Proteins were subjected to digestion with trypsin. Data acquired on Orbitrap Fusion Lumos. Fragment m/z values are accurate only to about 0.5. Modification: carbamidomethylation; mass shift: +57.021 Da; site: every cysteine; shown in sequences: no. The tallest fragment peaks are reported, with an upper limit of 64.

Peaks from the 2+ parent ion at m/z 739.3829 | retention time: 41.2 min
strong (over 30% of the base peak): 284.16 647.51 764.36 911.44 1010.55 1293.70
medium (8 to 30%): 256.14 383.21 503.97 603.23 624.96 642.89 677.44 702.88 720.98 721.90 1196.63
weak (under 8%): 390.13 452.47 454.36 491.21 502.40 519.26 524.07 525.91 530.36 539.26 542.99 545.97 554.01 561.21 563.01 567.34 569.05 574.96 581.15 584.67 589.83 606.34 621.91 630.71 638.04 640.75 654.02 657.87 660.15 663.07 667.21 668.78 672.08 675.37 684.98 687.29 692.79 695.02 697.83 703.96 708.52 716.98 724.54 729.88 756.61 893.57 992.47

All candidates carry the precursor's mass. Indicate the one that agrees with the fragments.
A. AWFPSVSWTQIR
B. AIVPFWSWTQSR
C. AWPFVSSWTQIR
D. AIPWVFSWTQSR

Answer: D
Matched fragment ions of the b and y series: 2 for A, 8 for B, 2 for C and 11 for D.

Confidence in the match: 99%
Assignments:
* 390.13 = y3
* 491.21 = y4
* 567.34 = b5
* 647.51 = y10^2
* 677.44 = y5
* 764.36 = y6
* 911.44 = y7
* 992.47 = y8-H2O
* 1010.55 = y8
* 1196.63 = y9
* 1293.70 = y10